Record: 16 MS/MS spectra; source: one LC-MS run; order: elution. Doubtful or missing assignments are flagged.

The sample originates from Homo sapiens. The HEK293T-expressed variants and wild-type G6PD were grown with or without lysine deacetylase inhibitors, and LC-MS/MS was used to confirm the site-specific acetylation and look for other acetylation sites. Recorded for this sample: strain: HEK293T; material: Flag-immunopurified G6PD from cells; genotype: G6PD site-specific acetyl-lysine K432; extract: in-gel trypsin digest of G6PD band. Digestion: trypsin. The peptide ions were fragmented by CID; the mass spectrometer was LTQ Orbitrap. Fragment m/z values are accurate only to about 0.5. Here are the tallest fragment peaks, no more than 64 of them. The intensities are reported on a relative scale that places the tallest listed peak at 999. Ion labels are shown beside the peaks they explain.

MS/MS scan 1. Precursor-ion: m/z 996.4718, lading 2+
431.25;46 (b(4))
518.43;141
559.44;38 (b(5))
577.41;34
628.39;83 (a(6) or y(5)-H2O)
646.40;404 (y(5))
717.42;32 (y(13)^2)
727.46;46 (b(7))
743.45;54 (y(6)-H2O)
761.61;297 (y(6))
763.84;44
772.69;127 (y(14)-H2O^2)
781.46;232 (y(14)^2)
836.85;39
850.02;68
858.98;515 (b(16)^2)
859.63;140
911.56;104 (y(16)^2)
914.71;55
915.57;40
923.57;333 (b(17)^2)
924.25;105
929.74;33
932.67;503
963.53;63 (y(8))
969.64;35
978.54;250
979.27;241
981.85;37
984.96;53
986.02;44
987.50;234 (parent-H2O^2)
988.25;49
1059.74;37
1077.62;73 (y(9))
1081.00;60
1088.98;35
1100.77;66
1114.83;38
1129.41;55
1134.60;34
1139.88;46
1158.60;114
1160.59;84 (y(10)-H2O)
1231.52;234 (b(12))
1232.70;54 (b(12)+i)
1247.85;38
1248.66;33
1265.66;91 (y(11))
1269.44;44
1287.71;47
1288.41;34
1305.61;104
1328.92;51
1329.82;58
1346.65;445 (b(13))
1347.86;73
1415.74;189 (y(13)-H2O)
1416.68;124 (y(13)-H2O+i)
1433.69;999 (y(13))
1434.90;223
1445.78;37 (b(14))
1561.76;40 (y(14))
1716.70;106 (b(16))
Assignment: VAMEKPASTNSDDVRDEK - 99%
Theoretical neutral mass: 1990.9266 Da; Explained intensity: 62%; Protein: Glucose-6-phosphate 1-dehydrogenase (G6PD, P11413)

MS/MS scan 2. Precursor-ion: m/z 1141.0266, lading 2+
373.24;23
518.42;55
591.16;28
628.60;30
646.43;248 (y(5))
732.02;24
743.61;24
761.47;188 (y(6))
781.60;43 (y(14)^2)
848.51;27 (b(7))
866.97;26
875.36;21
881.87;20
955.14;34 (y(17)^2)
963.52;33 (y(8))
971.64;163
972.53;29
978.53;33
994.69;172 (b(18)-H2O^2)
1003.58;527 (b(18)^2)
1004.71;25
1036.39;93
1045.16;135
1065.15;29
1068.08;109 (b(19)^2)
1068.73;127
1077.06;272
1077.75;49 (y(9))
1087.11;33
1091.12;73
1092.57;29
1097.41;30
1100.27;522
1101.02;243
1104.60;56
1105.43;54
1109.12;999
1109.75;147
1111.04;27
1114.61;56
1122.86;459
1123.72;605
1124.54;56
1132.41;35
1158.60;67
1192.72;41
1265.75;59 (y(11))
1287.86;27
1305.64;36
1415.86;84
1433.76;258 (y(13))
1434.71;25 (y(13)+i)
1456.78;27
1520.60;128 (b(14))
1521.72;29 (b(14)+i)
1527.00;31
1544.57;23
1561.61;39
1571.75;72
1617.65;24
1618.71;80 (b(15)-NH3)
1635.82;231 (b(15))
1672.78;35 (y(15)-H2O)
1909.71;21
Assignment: C[Carbamidomethyl]LVAM[Oxidation]EKPASTNSDDVRDEK - 99%
Theoretical neutral mass: 2280.0362 Da; Explained intensity: 31%; Protein: Glucose-6-phosphate 1-dehydrogenase (G6PD, P11413)

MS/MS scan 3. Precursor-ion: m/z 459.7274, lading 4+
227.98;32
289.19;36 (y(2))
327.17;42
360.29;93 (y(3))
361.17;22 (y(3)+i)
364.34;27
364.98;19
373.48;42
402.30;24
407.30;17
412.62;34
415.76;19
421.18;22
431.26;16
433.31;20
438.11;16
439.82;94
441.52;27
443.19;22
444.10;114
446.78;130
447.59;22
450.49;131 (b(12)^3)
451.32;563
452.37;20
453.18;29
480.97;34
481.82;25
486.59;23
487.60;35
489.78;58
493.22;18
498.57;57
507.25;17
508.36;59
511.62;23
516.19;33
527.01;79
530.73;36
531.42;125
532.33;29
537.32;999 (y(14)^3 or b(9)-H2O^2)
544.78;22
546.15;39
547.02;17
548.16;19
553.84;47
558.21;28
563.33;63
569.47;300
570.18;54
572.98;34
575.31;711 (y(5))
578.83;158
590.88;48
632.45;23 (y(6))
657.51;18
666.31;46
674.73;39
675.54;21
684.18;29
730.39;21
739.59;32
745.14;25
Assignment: LNSH[Carbamidomethyl]M[Oxidation]NALHLGSQANR - 50%; or [Carbamidomethyl]-LNSHM[Oxidation]NALHLGSQANR - 20%

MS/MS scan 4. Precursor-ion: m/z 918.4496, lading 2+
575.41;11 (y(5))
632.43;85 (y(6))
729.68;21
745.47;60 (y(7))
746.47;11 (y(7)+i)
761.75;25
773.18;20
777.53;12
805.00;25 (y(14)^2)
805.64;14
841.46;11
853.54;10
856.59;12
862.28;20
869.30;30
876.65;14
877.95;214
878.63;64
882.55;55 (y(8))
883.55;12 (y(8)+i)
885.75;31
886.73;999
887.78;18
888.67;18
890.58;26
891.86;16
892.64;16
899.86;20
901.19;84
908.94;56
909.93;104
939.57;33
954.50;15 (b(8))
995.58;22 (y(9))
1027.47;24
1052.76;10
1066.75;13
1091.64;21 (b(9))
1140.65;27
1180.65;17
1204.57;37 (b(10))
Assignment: LNSH[Carbamidomethyl]M[Oxidation]NALHLGSQANR - 70%

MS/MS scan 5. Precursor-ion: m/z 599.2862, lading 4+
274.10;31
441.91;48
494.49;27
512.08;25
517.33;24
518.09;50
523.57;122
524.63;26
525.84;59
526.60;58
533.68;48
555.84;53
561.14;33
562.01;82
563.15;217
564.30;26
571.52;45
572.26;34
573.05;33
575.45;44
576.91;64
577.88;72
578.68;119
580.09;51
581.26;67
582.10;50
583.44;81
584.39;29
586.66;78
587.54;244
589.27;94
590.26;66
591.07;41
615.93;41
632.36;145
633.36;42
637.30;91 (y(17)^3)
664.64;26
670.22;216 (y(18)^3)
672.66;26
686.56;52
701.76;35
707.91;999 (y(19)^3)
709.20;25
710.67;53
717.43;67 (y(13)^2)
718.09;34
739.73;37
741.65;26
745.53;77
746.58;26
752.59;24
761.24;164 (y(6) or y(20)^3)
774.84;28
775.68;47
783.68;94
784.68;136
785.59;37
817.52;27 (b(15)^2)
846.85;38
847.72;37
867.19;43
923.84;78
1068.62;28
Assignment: LC[Carbamidomethyl]LVAM[Oxidation]EKPASTNSDDVRDEK - 30%

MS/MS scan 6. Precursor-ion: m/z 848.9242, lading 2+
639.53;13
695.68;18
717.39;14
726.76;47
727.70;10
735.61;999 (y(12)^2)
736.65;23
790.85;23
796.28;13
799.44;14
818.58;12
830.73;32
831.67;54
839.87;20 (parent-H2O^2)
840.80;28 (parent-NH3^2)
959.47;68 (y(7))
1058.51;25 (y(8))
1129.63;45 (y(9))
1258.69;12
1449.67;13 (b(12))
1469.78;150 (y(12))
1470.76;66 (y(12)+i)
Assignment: VQPNEAVYTK[Carbamidomethyl]MMTK - 35%; or VQPNEAVYTKMM[Carbamidomethyl]TK - 20%; or VQPNEAVYTKM[Carbamidomethyl]MTK - 20%

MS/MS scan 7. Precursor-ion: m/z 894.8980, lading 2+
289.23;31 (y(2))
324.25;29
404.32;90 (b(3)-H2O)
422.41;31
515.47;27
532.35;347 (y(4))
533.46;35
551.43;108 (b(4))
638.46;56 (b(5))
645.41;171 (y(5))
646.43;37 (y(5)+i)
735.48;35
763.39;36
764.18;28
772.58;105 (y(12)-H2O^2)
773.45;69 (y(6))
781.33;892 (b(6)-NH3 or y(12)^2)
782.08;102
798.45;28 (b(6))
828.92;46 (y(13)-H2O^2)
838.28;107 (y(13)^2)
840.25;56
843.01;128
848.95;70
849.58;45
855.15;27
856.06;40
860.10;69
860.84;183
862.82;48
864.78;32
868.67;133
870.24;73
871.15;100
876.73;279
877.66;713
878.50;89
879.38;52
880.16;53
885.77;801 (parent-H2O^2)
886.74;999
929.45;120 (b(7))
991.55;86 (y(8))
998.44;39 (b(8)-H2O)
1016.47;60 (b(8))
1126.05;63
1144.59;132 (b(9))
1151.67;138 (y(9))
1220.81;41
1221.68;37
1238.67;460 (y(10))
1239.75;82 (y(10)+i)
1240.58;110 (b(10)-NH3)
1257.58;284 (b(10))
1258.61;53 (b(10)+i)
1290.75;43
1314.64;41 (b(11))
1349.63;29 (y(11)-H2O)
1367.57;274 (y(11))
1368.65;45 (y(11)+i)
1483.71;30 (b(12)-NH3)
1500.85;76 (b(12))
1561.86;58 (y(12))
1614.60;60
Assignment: NIH[Carbamidomethyl]ESC[Carbamidomethyl]MSQIGWNR - 90%
Theoretical neutral mass: 1787.7832 Da; Explained intensity: 57%; Protein: Glucose-6-phosphate 1-dehydrogenase (G6PD, P11413)

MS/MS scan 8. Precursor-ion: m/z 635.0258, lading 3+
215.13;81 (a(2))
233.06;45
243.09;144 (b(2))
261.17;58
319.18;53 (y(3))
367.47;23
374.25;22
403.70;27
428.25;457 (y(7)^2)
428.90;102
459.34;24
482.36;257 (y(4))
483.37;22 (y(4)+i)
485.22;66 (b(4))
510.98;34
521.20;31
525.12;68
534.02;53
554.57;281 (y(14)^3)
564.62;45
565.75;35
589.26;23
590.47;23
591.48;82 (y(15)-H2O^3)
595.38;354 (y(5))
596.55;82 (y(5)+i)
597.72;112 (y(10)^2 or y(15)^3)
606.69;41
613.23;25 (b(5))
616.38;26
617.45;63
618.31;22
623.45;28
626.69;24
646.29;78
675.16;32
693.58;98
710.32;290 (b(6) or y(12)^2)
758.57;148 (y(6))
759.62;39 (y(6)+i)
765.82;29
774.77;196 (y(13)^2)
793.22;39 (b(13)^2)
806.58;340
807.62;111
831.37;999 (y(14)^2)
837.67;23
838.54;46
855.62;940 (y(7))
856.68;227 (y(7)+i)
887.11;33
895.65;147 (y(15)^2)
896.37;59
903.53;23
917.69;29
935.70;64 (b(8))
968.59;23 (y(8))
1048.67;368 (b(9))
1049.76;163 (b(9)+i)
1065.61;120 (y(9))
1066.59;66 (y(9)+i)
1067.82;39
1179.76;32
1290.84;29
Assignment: IELEKPKPIPYIYGSR - 99%
Theoretical neutral mass: 1902.0615 Da; Explained intensity: 76%; Protein: Glucose-6-phosphate 1-dehydrogenase (G6PD, P11413)

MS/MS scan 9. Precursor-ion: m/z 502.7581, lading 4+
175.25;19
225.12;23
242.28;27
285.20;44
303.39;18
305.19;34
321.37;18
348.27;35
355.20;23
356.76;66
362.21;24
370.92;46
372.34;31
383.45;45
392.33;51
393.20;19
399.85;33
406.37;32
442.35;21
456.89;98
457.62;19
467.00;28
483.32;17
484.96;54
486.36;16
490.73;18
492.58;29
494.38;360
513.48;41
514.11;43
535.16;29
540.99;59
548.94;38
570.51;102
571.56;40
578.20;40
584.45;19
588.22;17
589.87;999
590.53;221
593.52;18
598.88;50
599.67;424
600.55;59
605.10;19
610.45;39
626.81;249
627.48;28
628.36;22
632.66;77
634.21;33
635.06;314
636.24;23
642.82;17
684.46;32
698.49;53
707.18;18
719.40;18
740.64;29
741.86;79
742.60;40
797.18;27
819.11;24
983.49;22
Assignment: unassigned

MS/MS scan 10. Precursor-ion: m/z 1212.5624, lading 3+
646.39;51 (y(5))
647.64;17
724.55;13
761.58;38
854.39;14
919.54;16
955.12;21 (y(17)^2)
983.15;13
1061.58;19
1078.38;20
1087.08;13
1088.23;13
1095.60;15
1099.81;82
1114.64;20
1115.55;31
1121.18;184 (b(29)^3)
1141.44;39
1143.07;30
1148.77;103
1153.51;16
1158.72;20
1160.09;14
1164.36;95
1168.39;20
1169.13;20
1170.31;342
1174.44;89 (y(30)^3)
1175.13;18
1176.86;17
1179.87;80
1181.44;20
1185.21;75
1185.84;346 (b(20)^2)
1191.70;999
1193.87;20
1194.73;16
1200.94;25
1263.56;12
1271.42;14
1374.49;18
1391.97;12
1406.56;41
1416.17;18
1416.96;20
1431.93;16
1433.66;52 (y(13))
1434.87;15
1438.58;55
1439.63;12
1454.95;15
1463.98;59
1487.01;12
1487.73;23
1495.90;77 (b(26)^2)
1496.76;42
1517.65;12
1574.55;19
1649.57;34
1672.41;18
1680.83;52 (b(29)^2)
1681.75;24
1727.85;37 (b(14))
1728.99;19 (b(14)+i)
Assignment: DVM[Dioxidation]QNHLLQMLC[Carbamidomethyl]LVAM[Oxidation]EKPASTNSDDVRDEK - 20%; or DVMQNHLLQM[Dioxidation]LC[Carbamidomethyl]LVAM[Oxidation]EKPASTNSDDVRDEK - 15%

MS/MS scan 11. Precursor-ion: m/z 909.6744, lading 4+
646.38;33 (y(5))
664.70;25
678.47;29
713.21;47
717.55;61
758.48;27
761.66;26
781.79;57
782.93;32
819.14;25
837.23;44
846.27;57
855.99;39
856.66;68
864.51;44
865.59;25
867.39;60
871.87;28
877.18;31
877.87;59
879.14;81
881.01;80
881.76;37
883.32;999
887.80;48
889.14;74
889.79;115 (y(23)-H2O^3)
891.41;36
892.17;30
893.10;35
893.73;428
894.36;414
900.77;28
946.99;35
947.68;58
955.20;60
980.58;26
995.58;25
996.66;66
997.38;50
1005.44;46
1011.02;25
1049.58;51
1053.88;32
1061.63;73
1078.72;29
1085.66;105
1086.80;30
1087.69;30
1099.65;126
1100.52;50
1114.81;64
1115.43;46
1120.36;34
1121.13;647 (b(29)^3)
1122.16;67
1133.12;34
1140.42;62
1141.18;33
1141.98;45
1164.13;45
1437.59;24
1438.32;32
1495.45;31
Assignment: DVMQNHLLQM[Dioxidation]LC[Carbamidomethyl]LVAM[Oxidation]EKPASTNSDDVRDEK - 20%; or DVM[Oxidation]QNHLLQM[Dioxidation]LC[Carbamidomethyl]LVAMEKPASTNSDDVRDEK - 15%

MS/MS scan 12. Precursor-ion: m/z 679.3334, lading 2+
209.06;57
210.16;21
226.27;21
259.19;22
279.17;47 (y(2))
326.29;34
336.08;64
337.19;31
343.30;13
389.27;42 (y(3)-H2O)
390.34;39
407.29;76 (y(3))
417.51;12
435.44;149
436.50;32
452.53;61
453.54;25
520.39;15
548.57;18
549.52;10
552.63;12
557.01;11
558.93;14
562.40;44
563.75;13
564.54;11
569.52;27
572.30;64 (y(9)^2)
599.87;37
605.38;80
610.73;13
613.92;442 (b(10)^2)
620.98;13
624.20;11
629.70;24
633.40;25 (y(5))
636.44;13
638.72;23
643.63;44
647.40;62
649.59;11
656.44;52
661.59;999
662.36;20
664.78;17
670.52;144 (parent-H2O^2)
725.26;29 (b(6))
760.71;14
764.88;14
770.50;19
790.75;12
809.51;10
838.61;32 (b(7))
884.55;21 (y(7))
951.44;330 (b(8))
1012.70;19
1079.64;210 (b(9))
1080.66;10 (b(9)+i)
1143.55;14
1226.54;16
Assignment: DVMQNHLLQM[Oxidation]L - 99%
Theoretical neutral mass: 1356.6530 Da; Explained intensity: 39%; Protein: Glucose-6-phosphate 1-dehydrogenase (G6PD, P11413)

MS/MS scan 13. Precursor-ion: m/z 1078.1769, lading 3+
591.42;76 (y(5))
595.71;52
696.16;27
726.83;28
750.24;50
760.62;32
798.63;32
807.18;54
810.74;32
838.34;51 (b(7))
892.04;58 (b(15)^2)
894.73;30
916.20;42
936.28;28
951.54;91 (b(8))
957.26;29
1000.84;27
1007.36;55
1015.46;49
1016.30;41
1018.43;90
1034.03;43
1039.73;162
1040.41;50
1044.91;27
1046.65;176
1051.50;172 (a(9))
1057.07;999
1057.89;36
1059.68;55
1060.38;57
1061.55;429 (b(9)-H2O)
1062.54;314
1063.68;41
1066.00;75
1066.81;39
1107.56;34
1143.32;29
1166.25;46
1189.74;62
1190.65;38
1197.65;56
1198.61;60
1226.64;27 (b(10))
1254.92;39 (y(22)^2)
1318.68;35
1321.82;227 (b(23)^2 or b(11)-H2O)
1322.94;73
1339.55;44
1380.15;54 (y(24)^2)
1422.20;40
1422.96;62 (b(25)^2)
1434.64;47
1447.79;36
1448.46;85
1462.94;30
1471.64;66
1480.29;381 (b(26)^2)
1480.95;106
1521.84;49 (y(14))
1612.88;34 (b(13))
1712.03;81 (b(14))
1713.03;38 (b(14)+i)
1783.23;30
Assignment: DVMQNHLLQM[Oxidation]LC[Carbamidomethyl]LVAMEKPASTN[Deamidated]SDDVR - 95%
Theoretical neutral mass: 3231.5032 Da; Explained intensity: 34%; Protein: Glucose-6-phosphate 1-dehydrogenase (G6PD, P11413)

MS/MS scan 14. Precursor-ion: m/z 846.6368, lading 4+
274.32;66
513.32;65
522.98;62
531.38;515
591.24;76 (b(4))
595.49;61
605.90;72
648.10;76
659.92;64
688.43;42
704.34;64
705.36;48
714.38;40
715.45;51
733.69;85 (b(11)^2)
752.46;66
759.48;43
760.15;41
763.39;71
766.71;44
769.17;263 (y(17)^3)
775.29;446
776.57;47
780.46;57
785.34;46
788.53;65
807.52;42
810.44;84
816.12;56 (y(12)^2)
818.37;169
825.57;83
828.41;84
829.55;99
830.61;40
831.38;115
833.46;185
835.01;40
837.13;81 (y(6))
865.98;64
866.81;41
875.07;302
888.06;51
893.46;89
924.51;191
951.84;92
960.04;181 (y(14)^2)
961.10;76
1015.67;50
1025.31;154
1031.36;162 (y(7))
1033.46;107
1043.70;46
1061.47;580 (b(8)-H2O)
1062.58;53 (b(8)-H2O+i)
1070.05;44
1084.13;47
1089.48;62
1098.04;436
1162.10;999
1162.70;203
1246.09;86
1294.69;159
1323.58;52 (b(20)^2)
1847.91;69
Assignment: M[Oxidation]EWQNFLNLC[Carbamidomethyl]IC[Carbamidomethyl]QETQLQH[Carbamidomethyl]VEDYRR - 20%; or M[Oxidation]EWQNFLNLC[Carbamidomethyl]IC[Carbamidomethyl]QETQLQHVE[Carbamidomethyl]DYRR - 5%; or M[Oxidation]EWQNFLNLC[Carbamidomethyl]IC[Carbamidomethyl]QE[Carbamidomethyl]TQLQHVEDYRR - 5%; or M[Oxidation]EWQNFLNLC[Carbamidomethyl]IC[Carbamidomethyl]QETQLQHVED[Carbamidomethyl]YRR - 5%

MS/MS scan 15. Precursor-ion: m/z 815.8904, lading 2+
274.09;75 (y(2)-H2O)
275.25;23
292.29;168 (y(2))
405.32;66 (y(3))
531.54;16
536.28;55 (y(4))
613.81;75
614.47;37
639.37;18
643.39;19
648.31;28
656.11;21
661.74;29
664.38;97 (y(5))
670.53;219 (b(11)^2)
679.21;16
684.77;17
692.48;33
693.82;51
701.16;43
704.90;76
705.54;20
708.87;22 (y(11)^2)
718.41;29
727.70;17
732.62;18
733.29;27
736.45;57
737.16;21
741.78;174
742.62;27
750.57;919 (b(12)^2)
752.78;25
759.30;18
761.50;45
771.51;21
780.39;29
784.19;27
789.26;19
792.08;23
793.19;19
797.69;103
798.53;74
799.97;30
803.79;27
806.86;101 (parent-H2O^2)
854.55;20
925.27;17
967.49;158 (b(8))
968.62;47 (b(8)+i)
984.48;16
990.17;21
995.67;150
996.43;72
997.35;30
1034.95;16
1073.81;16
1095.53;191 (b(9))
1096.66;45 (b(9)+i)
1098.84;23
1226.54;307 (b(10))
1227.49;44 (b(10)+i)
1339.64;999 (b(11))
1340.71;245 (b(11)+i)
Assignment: DVM[Oxidation]QNHLLQMLC[Carbamidomethyl]L - 70%; or DVMQNH[Oxidation]LLQMLC[Carbamidomethyl]L - 30%
Protein: Glucose-6-phosphate 1-dehydrogenase (G6PD, P11413)

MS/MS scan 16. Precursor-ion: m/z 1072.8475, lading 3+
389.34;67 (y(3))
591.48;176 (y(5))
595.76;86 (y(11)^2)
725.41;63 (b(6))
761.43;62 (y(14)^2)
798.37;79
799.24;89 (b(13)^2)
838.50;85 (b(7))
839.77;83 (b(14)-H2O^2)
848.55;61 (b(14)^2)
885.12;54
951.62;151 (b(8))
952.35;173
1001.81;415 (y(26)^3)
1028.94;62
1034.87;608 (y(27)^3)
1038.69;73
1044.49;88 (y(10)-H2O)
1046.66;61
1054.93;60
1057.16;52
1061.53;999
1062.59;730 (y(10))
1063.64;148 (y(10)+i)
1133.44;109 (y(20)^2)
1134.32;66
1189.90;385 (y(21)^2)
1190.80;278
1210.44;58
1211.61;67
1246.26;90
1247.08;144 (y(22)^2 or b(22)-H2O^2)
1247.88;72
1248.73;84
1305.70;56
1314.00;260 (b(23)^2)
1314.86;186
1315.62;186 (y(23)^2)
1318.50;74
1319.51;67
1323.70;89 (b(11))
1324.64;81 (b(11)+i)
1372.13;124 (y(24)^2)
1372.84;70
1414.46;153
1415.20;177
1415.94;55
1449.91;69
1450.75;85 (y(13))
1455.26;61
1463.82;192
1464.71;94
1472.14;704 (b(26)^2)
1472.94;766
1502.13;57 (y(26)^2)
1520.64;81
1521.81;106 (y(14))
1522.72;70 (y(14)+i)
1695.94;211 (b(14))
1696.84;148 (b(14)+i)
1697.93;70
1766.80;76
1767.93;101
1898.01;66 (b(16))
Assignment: DVMQNHLLQMLC[Carbamidomethyl]LVAMEKPASTN[Deamidated]SDDVR - 95%
Theoretical neutral mass: 3215.5083 Da; Explained intensity: 55%; Protein: Glucose-6-phosphate 1-dehydrogenase (G6PD, P11413)